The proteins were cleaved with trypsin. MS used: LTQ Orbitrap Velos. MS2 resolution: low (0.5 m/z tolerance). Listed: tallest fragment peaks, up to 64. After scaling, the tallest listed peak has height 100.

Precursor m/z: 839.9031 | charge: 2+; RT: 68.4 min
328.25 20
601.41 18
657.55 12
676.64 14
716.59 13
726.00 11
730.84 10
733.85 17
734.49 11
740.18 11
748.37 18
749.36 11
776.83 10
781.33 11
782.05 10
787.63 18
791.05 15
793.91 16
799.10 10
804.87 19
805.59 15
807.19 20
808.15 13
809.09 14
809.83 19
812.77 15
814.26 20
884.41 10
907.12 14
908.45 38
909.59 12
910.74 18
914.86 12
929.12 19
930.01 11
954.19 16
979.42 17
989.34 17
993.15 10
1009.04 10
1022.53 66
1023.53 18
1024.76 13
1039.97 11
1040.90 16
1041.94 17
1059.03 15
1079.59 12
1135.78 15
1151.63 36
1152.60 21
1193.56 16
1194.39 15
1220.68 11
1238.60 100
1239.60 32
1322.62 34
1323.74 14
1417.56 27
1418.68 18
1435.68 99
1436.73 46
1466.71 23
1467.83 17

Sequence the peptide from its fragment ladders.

In neutral form, the 2+ precursor at m/z 839.9031 has a mass of 1677.792 Da.

Start at 19.018 (water plus a proton) and follow the y series from the C-terminus:
y(n) 601.41: +582.39 = a gap, not read here
y(n) 748.37: +146.96 = F
y(n) 908.45: +160.08 = C(+57.02)
y(n) 1022.53: +114.08 = N
y(n) 1151.63: +129.10 = E
y(n) 1238.60: +86.97 = S
y(n) 1466.71: +228.11 = a gap (could be D + L/I, or E + V, or M + P, or N + N, in either order)
Spacing between the final y ion and MH+: 212.09 = a gap (could be D + P, or L/I + V, in either order)

b ions: N-terminus first, starting mass one proton (1.007):
b(n) 328.25: +327.24 = a gap, not read here
b(n) 657.55: +329.30 = a gap, not read here
b(n) 1193.56: +536.01 = a gap, not read here
b(n) 1322.62: +129.06 = E
b(n) 1435.68: +113.06 = L/I
Last b ion to MH+ minus water: 225.11 = a gap (could be K/Q + P, in either order)

Between the cleavages of b 328.25 and y 1466.71, by the precursor mass: 115.15 = D
Between the cleavages of b 328.25 and y 1238.60, by the precursor mass: 112.96 = L/I
Between the cleavages of b 1193.56 and y 601.41, by the precursor mass: 115.16 = D

Putting the steps together: {212.09}DLSENC[Carbamidomethyl]FDEL{225.11}. This is not a full sequence. Read L as L or I.

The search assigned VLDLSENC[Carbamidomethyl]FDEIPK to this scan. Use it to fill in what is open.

212.09: VL, 212.152 by calculation
225.11: PK, 225.148 by calculation
The peptide's calculated mass is 1677.792 Da.

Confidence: firm, 99%
Peak labels:
- b3, 328.25
- y5, 601.41
- b6, 657.55
- y11 2+, 676.64
- y12 2+, 733.85
- y6, 748.37
- y6 isotope, 749.36
- y7, 908.45
- y7 isotope, 909.59
- y8, 1022.53
- y8 isotope, 1023.53
- y9, 1151.63
- y9 isotope, 1152.60
- b10, 1193.56
- y10, 1238.60
- y10 isotope, 1239.60
- b11, 1322.62
- b11 isotope, 1323.74
- b12, 1435.68
- b12 isotope, 1436.73
- y12, 1466.71
- y12 isotope, 1467.83